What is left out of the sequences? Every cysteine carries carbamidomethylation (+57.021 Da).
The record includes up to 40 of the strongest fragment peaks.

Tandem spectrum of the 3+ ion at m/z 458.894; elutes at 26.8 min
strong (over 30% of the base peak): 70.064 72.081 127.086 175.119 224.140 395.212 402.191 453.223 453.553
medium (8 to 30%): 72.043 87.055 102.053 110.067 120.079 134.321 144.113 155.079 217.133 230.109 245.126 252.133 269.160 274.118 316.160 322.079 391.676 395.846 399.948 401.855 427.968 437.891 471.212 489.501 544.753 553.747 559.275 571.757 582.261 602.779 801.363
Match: no confident match
Precursor neutral mass: 1373.660 Da

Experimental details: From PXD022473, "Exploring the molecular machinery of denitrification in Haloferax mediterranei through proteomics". This sample is of Haloferax mediterranei ATCC 33500 origin. Conditions of this sample: strain: R-4 (ATCC 33500); material: membrane fraction (detergent micelles); genotype: wild type; treatment: anaerobic with 50 mM nitrate (denitrifying); time: 6 days anaerobic incubation; medium: 20% salt water with 0.5% yeast extract; extract: Triton X-100 solubilised membrane proteins; method: reversed-phase peptide LC, positive ESI QTOF, Auto MS/MS. The protease used was trypsin. The experiment used CID for fragmentation.